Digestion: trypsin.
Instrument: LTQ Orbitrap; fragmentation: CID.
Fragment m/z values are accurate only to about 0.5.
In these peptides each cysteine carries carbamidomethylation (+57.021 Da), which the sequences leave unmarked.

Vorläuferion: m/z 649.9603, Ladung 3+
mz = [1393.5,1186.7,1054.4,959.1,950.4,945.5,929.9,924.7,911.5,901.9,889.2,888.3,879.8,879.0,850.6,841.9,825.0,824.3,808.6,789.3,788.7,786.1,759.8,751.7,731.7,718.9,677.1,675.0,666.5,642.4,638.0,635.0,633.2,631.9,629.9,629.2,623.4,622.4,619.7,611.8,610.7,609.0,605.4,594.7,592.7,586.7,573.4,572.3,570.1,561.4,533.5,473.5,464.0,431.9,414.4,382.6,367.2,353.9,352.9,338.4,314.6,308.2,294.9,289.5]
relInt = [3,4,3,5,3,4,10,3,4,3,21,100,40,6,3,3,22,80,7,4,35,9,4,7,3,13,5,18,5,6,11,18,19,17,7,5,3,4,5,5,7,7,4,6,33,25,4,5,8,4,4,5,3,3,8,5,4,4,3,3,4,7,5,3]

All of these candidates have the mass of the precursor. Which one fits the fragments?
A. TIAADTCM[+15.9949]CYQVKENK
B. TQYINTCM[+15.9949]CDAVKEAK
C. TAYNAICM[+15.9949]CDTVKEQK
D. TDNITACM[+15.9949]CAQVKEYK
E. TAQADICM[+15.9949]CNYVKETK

The peptide is TAQADICM[+15.9949]CNYVKETK (E).

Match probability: 99%
Ion assignments: 888.3 [y_14++], 824.3 [y_13++], 879.8 [y_14-H2O++ or y_14-NH3++], 788.7 [y_12++], 592.7 [y_14+++], 675.0 [y_10++], 786.1 [b_13++], 594.7 [y_9++]